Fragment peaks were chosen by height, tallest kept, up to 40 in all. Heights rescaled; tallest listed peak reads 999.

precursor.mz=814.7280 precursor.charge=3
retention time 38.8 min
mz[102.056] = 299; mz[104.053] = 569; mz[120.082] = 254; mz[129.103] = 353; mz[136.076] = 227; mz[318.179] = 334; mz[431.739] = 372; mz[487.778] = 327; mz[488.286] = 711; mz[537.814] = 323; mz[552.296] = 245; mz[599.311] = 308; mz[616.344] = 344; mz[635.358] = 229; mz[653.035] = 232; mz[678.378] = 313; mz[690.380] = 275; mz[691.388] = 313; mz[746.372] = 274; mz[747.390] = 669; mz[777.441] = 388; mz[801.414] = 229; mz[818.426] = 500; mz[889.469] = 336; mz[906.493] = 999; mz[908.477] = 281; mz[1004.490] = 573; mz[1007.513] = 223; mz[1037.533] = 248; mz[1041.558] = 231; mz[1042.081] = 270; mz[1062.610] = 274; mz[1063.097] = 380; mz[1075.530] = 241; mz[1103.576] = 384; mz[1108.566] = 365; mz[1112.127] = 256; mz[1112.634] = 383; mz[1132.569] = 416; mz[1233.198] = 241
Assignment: LRGFGFVEMASDGADAAMQGLNGK (almost certain)
Elemental formula: C104H164N30O34S2; Calculated monoisotopic mass: 2441.1468 Da; Bond coverage: 13 of 23; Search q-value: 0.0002; Source protein: RNA-binding protein (C3Y92_04640, A0A4P6HN59); Residues: 43-66
Ion assignments: b8 (906.493) | y5 (488.286) | y7 (747.390) | y10 (1004.490) | immonium M (104.053) | y8 (818.426) | b7 (777.441) | b10 (1108.566) | y1-H2O (129.103) | y6 (616.344) | y9 (889.469) | y3 (318.179) | b6 (678.378) | y6-NH3 (599.311) | immonium E (102.056) | immonium F (120.082) | b9 (1037.533) | y11 (1075.530)

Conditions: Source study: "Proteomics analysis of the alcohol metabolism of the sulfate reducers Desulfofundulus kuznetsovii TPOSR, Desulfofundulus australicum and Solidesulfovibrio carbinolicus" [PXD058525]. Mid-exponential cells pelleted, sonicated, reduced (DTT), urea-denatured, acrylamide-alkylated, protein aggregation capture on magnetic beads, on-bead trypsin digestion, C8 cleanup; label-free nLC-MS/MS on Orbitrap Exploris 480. Conditions of this sample: material: cells; genotype: wild type; treatment: electron donor: ethanol; dose: 20 mM; medium: sulfate basal medium with cobalt and vitamin B12; time: mid-exponential phase. Proteins were subjected to digestion with trypsin. Acquisition: HCD on Orbitrap Exploris 480.